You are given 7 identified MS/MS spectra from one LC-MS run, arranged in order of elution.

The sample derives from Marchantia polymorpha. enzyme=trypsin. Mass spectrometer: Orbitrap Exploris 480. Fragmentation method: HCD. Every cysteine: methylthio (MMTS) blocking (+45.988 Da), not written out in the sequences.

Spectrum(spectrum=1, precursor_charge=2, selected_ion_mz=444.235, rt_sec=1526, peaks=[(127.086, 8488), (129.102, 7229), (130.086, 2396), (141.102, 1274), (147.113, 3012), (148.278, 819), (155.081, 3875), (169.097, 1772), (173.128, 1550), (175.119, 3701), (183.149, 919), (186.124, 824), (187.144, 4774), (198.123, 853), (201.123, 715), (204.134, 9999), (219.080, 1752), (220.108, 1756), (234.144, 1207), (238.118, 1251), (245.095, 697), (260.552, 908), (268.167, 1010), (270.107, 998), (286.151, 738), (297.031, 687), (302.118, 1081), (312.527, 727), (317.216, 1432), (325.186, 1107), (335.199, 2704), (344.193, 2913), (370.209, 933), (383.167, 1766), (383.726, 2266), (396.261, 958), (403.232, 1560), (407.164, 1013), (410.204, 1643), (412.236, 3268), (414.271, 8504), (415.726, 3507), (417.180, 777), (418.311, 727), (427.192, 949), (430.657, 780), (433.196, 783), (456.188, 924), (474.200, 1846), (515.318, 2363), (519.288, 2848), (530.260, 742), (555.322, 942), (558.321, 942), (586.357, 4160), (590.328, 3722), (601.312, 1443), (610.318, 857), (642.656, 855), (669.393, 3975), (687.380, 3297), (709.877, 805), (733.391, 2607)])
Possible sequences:
* GPM(ox)ATPIGK: firm
Fragment annotation: 127.086 [a2] | 129.102 [y1-H2O] | 130.086 [y1-NH3] | 147.113 [y1] | 155.081 [b2] | 186.124 [y2-H2O] | 204.134 [y2] | 219.080 [internal M(ox)A] | 238.118 [b3-CH4SO] | 245.095 [internal PM(ox)] | 268.167 [internal PIG] | 302.118 [b3] | 317.216 [y3] | 383.726 [y8-CH4SO^2] | 396.261 [y4-H2O] | 410.204 [b5-CH4SO] | 412.236 [precursor-CH4SO^2] | 414.271 [y4] | 415.726 [y8^2] | 417.180 [internal PM(ox)AT] | 456.188 [b5-H2O] | 474.200 [b5] | 515.318 [y5] | 586.357 [y6] | 669.393 [y7-CH4SO] | 733.391 [y7]

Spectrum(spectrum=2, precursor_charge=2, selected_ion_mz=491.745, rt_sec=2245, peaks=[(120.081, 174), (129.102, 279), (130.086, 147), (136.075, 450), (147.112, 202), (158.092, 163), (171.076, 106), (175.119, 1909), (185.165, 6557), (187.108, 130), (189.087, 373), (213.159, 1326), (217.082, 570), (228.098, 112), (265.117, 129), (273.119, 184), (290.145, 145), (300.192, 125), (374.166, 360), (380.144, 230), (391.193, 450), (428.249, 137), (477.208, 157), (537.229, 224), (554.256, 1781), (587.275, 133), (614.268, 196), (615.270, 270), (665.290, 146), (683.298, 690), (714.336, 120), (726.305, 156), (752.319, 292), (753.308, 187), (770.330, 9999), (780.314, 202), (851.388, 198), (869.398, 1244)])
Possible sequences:
* LVSEYTDR: firm
Fragment annotation: 136.075 [imm(Y)] | 158.092 [y1-NH3] | 175.119 [y1] | 185.165 [a2] | 187.108 [internal VS] | 189.087 [internal SE-CO] | 213.159 [b2] | 217.082 [internal SE] | 265.117 [internal YT] | 273.119 [y2-NH3] | 290.145 [y2] | 300.192 [b3] | 374.166 [y3-NH3] | 380.144 [internal SEY] | 391.193 [y3] | 537.229 [y4-NH3] | 554.256 [y4] | 665.290 [y5-H2O] | 683.298 [y5] | 752.319 [y6-H2O] | 753.308 [y6-NH3] | 770.330 [y6] | 851.388 [y7-H2O] | 869.398 [y7]

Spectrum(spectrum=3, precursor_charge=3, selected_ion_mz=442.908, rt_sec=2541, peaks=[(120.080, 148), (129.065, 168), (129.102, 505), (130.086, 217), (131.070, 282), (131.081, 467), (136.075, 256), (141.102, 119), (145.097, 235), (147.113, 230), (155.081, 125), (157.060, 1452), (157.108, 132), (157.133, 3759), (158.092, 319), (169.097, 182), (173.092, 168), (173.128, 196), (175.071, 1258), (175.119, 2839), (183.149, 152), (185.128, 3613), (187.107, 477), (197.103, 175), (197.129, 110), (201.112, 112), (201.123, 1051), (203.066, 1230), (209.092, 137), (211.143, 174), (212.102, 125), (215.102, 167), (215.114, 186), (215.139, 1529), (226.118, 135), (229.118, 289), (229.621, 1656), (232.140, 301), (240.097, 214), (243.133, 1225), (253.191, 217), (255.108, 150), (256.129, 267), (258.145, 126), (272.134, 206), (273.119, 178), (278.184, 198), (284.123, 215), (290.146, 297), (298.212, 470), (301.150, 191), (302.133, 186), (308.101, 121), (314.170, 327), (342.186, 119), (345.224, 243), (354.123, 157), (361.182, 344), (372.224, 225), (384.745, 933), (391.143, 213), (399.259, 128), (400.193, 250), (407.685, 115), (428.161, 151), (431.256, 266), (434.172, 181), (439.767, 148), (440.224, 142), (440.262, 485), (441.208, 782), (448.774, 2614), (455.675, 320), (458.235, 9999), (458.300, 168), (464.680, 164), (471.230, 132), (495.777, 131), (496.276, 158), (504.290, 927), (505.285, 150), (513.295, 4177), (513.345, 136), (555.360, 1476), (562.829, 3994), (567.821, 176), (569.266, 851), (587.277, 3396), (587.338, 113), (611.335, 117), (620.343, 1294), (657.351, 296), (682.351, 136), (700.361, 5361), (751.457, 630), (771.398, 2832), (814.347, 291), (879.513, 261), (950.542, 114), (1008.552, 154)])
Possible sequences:
* SDVEQGRPLLGR: firm
Fragment annotation: 157.108 [y1-H2O] | 158.092 [y1-NH3] | 175.071 [a2] | 175.119 [y1] | 203.066 [b2] | 215.114 [y2-NH3] | 232.140 [y2] | 278.184 [y5^2] | 284.123 [b3-H2O] | 302.133 [b3] | 342.186 [internal QGR] | 345.224 [y3] | 384.745 [y7^2] | 440.262 [y8-NH3^2] | 448.774 [y8^2] | 471.230 [internal EQGR] | 504.290 [y9-H2O^2] | 513.295 [y9^2] | 555.360 [y5] | 562.829 [y10^2] | 611.335 [y11-H2O^2] | 620.343 [y11^2] | 751.457 [y7-NH3] | 879.513 [y8-NH3] | 1008.552 [y9-NH3]

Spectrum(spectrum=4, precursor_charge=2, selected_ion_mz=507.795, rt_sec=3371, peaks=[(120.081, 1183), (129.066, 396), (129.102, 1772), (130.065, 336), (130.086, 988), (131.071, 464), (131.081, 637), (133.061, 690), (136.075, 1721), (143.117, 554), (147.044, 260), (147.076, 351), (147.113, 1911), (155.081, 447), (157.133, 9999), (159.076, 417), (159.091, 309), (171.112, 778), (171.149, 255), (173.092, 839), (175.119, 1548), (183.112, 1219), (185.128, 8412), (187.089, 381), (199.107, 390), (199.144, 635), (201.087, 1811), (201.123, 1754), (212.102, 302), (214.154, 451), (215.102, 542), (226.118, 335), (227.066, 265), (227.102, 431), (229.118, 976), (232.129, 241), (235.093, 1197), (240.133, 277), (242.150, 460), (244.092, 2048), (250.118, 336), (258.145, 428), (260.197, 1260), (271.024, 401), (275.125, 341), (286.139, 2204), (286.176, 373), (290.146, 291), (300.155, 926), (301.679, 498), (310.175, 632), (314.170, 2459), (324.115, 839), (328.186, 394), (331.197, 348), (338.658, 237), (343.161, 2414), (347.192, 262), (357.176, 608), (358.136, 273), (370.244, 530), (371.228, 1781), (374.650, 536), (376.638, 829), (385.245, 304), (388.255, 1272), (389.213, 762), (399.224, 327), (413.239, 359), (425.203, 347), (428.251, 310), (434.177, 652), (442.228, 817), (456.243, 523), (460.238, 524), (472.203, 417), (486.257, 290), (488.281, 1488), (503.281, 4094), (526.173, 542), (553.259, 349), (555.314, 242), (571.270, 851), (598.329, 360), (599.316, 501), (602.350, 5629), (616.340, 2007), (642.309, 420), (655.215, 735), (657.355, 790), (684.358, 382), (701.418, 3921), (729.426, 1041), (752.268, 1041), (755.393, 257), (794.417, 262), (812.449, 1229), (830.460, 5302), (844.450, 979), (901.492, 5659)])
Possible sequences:
* LAEVVDQIK: firm
Fragment annotation: 129.102 [y1-H2O] | 130.086 [y1-NH3] | 147.113 [y1] | 157.133 [a2] | 171.149 [internal VV-CO] | 173.092 [internal AE-CO] | 185.128 [b2] | 199.144 [internal VV] | 201.087 [internal AE] | 201.123 [internal EV-CO] | 214.154 [internal QI-CO] | 215.102 [internal VD] | 229.118 [internal EV] | 242.150 [internal QI] | 244.092 [internal DQ] | 260.197 [y2] | 286.176 [a3] | 300.155 [internal AEV] | 301.679 [y5^2] | 310.175 [internal EVV-H2O] | 314.170 [b3] | 328.186 [internal EVV] | 343.161 [internal VDQ] | 357.176 [internal DQI] | 370.244 [y3-H2O] | 371.228 [y3-NH3] | 385.245 [a4] | 388.255 [y3] | 399.224 [internal AEVV] | 413.239 [b4] | 442.228 [internal VVDQ] | 456.243 [internal VDQI] | 486.257 [y4-NH3] | 503.281 [y4] | 602.350 [y5] | 701.418 [y6] | 755.393 [b7] | 812.449 [y7-H2O] | 830.460 [y7] | 901.492 [y8]

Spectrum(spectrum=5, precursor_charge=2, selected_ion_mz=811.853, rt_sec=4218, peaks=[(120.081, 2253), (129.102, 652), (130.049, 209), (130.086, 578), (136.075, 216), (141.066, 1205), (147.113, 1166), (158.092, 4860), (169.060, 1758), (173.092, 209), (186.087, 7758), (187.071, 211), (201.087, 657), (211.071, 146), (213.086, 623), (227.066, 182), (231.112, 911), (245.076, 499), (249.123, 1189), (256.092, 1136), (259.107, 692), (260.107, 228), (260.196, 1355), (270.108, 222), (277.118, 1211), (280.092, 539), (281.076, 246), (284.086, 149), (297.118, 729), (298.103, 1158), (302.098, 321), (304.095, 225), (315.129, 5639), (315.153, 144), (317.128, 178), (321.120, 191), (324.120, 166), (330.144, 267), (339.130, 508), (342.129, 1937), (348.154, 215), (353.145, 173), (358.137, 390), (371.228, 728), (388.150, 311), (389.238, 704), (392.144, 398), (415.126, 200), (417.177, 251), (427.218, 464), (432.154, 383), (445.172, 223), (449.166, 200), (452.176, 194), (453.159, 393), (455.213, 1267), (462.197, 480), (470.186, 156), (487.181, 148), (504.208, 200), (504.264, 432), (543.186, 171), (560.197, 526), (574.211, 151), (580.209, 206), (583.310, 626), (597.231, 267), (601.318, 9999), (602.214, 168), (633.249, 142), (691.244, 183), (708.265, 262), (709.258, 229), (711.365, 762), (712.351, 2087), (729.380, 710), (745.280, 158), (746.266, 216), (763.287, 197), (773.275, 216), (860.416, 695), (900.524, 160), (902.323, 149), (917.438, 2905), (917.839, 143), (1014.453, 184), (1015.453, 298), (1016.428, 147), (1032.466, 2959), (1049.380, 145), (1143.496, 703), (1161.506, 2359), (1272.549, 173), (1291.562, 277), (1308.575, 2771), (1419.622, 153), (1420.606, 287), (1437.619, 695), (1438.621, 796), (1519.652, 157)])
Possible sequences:
* NAEFEDGMQPDELK: firm
Fragment annotation: 120.081 [imm(F)] | 129.102 [y1-H2O] | 130.086 [y1-NH3] | 147.113 [y1] | 158.092 [a2] | 169.060 [b2-NH3] | 173.092 [internal AE-CO] | 186.087 [b2] | 201.087 [internal AE] | 213.086 [internal PD] | 227.066 [internal ED-H2O] | 245.076 [internal ED] | 249.123 [internal EF-CO] | 259.107 [internal EF-H2O] | 260.107 [internal MQ] | 260.196 [y2] | 277.118 [internal EF] | 284.086 [internal EDG-H2O] | 297.118 [b3-H2O] | 298.103 [b3-NH3] | 302.098 [internal EDG] | 304.095 [internal DGM] | 315.129 [b3] | 317.128 [internal GMQ] | 324.120 [internal PDE-H2O] | 330.144 [internal AEF-H2O] | 342.129 [internal PDE] | 348.154 [internal AEF] | 371.228 [y3-H2O] | 389.238 [y3] | 392.144 [internal FED] | 432.154 [internal DGMQ] | 445.172 [b4-NH3] | 449.166 [internal FEDG] | 455.213 [internal PDEL] | 462.197 [b4] | 470.186 [internal QPDE] | 504.264 [y4] | 574.211 [b5-NH3] | 583.310 [y5-H2O] | 601.318 [y5] | 711.365 [y6-H2O] | 712.351 [y6-NH3] | 729.380 [y6] | 745.280 [b7-H2O] | 746.266 [b7-NH3] | 763.287 [b7] | 860.416 [y7] | 917.438 [y8] | 1014.453 [y9-H2O] | 1032.466 [y9] | 1143.496 [y10-H2O] | 1161.506 [y10] | 1308.575 [y11] | 1437.619 [y12] | 1438.621 [y12+i]

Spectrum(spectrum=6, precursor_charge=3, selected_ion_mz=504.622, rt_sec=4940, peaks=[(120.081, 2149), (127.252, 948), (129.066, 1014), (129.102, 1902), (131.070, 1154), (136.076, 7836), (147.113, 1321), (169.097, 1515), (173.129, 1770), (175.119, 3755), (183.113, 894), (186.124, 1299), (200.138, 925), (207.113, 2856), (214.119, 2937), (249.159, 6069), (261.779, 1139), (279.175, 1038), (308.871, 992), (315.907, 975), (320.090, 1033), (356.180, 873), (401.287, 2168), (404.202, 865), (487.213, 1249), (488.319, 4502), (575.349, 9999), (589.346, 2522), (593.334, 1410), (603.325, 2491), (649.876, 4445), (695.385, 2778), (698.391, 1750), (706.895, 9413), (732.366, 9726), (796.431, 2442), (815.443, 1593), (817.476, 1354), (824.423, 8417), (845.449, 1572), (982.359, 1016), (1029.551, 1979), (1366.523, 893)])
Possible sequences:
* VNIRPDEISSIIR: firm
Fragment annotation: 175.119 [y1] | 186.124 [a2] | 214.119 [b2] | 279.175 [y5-H2O^2] | 401.287 [y3] | 404.202 [b7-NH3^2] | 488.319 [y4] | 575.349 [y5] | 593.334 [y10^2] | 649.876 [y11^2] | 695.385 [b6] | 698.391 [y12-NH3^2] | 706.895 [y12^2] | 796.431 [a7] | 817.476 [y7] | 824.423 [b7] | 1029.551 [y9]

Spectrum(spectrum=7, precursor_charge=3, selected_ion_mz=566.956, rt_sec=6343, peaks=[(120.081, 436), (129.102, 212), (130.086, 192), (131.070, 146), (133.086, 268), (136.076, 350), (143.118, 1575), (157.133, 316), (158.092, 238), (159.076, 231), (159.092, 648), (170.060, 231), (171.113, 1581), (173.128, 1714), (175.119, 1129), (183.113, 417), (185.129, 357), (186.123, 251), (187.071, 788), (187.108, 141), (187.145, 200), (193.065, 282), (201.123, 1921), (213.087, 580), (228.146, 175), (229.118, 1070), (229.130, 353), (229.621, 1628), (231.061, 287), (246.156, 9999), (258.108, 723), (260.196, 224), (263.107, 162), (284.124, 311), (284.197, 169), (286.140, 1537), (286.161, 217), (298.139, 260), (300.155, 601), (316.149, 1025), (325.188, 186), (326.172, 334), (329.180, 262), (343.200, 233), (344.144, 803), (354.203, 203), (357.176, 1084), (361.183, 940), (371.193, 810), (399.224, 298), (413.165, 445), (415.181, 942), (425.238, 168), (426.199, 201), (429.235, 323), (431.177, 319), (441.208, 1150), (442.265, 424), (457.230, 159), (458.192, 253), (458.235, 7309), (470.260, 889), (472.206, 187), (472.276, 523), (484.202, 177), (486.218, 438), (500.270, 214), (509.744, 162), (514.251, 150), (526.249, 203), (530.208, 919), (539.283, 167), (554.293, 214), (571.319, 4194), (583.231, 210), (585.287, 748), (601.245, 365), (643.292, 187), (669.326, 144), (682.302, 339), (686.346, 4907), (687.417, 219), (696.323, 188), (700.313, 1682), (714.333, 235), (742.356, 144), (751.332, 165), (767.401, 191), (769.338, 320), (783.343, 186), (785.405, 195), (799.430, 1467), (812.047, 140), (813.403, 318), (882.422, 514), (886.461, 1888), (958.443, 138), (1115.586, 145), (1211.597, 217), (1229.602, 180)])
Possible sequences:
* VADALDDLSLDIPDAR: firm
Fragment annotation: 143.118 [a2] | 157.133 [internal AL-CO] | 158.092 [y1-NH3] | 159.076 [internal AD-CO] | 171.113 [b2] | 173.128 [internal LS-CO] | 175.119 [y1] | 183.113 [internal LS-H2O] | 185.129 [internal AL] | 187.071 [internal AD] | 201.123 [internal LS] | 213.087 [internal PD] | 228.146 [y2-H2O] | 229.118 [internal LD] | 229.130 [y2-NH3] | 229.621 [y4^2] | 231.061 [internal DD] | 246.156 [y2] | 258.108 [internal ADA] | 284.124 [internal PDA] | 286.140 [b3] | 286.161 [y5^2] | 298.139 [internal DLS-H2O] | 300.155 [internal DAL] | 316.149 [internal DLS] | 326.172 [internal DIP] | 329.180 [a4] | 344.144 [internal LDD] | 357.176 [b4] | 361.183 [y3] | 371.193 [internal ADAL] | 415.181 [internal DALD] | 429.235 [internal DLSL] | 431.177 [internal DDLS] | 441.208 [y4-NH3] | 442.265 [a5] | 457.230 [internal LDDL] | 458.235 [y4] | 470.260 [b5] | 554.293 [y5-NH3] | 571.319 [y5] | 585.287 [b6] | 669.326 [y6-NH3] | 682.302 [b7-H2O] | 686.346 [y6] | 700.313 [b7] | 785.405 [a8] | 799.430 [y7] | 813.403 [b8] | 882.422 [b9-H2O] | 886.461 [y8] | 1211.597 [y11-H2O] | 1229.602 [y11]